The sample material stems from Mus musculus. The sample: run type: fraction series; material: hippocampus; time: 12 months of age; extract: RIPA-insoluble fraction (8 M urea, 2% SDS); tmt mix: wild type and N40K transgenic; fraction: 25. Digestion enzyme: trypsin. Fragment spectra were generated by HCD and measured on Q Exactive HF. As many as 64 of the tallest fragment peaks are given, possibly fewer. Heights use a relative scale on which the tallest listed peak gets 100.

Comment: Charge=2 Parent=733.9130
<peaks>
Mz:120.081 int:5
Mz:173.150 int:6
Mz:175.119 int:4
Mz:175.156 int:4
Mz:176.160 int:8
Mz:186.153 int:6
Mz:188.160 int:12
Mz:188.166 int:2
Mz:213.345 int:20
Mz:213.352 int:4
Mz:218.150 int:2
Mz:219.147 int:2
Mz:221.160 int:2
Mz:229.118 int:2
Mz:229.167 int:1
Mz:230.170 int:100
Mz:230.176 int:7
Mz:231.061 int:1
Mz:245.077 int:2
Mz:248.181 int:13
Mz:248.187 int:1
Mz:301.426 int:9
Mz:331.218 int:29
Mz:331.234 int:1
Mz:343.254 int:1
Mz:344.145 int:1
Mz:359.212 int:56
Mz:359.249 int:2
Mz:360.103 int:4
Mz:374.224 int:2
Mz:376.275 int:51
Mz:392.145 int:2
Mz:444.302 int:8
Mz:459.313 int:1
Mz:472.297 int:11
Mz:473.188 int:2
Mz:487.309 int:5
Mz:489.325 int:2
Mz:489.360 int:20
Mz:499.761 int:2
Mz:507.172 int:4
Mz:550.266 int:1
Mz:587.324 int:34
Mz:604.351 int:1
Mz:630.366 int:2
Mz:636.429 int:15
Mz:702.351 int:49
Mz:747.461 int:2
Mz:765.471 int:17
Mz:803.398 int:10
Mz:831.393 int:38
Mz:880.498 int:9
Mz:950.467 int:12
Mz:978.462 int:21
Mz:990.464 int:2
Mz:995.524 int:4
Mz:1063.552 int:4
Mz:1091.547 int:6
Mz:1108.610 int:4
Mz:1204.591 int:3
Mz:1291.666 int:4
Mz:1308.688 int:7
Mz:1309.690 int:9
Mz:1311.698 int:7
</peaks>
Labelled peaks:
ion	m/z
cleaved tag	230.170
b1	359.212
y1	376.275
b4	702.351
b5	831.393
b3	587.324
a1	331.218
b6	978.462
y2	489.360
y4	765.471
y3	636.429
a6	950.467
b2	472.297
a5	803.398
y5	880.498
a2	444.302
b7	1091.547
Imm-F	120.081
internal DDE	360.103
y7	1108.610
y6	995.524
internal DDEF	507.172
a7	1063.552
internal DE	245.077
internal DEF	392.145
internal ID	229.118
y4-H2O	747.461
internal IDDE	473.188
y1-NH3	359.249
internal IDD	344.145
internal DD	231.061
Proposed peptides:
1. [+229.1629]-EIDDEFIK[+229.1629]	0.99
PTMs: a TMT 6/10/11-plex tag on the N-terminus and a TMT 6/10/11-plex tag on K8
Molecular formula: C61[13C]8H109N11[15N]2O21
Calculated monoisotopic mass: 1465.8070 Da
Precursor mass error: +3.0 ppm
Matched intensity: 77%
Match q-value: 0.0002
Taxon: Mus musculus
Neutral mass: 1465.811 Da